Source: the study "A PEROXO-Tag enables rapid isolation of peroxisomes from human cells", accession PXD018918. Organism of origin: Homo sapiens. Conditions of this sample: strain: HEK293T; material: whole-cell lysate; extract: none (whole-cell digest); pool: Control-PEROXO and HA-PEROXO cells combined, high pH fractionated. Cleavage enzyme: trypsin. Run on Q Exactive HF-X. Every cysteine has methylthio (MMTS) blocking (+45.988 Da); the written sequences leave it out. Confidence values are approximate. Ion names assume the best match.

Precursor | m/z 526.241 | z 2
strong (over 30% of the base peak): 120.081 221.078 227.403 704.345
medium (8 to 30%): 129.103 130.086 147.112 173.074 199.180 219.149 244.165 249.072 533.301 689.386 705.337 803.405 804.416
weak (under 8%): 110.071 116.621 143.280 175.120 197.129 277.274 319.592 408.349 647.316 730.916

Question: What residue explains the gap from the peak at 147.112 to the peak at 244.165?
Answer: Spacing 97.053 -> proline (P), residue mass 97.053.

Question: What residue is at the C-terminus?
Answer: It is lysine (K).

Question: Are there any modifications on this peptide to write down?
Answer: No modification to report.

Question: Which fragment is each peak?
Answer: y1 +K 147.112, y2 +P 244.165, y6 647.316, y8 +VG 803.405, b2 +CV 249.072, y1-H2O 129.103, y1-NH3 130.086, a2 221.078

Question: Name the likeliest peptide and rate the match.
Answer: CVVGSQGMPK (0.99)

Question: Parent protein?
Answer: T-complex protein 1 subunit alpha (TCP1, P17987), residues 218 to 227.

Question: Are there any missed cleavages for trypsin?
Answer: Zero.